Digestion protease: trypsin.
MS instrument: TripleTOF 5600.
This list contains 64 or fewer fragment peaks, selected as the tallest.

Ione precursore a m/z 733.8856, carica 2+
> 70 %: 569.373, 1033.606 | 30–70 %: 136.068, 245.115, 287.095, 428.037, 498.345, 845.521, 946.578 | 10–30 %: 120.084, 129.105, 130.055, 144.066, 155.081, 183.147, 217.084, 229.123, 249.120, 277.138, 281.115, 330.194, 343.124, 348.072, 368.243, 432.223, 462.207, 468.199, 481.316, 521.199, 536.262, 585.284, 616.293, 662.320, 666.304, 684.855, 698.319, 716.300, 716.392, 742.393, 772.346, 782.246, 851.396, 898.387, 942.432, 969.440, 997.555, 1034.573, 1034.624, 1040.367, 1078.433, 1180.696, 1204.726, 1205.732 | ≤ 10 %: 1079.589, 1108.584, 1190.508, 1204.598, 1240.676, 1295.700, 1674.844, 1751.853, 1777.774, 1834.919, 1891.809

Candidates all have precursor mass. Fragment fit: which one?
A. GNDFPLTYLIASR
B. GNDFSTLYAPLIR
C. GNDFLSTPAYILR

Candidate B. b and y ions that find a matching peak: 3 for A, 10 for B and 3 for C.

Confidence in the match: 99%
Interpreted peaks: 287.10 b3+; 481.32 y4-NH3+; 498.35 y4+; 521.20 b5+; 569.37 y5+; 845.52 y7+; 898.39 b8+; 946.58 y8+; 969.44 b9+; 1033.61 y9+; 1295.70 y11+